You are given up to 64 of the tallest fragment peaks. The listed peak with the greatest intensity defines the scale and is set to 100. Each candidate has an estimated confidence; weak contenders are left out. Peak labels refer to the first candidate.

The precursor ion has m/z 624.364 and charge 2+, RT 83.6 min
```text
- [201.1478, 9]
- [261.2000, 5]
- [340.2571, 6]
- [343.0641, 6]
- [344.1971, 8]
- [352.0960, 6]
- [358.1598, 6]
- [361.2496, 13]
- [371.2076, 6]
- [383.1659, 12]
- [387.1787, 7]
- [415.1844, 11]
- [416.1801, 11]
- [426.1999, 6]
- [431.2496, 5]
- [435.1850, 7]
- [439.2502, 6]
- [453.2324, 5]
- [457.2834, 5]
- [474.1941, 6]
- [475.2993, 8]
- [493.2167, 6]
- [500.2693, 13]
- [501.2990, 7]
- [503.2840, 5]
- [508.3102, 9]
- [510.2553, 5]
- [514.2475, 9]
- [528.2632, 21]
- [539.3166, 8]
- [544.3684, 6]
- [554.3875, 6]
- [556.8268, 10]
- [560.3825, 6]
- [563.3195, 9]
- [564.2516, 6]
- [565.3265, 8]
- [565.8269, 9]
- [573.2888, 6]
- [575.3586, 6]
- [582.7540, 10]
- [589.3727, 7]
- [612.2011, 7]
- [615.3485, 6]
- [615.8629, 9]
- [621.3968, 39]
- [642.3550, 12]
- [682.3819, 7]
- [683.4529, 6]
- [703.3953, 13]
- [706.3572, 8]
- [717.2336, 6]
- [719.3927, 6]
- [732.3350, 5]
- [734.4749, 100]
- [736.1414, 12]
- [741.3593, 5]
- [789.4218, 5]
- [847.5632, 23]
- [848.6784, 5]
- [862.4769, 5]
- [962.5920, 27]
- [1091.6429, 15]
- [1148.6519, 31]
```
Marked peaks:
361.2496	y3
508.3102	y4
621.3968	y5
734.4749	y6
847.5632	y7
962.5920	y8
1091.6429	y9
1148.6519	y10
514.2475	b5
565.8269	y10-H2O²⁺
615.3485	prec-H2O²⁺
615.8629	prec-NH3²⁺
340.2571	int ILL
358.1598	int EDI
415.1844	int GEDI
ID: VGEDILLFTLK (very strong, 99%)
Modifications: none | Bond coverage: 8 of 10 | Observed mass: 1246.713 Da | Order not fixed by the main ion series: T9-K11

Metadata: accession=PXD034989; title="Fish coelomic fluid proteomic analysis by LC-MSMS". Digestion: trypsin. The instrument used was timsTOF Pro.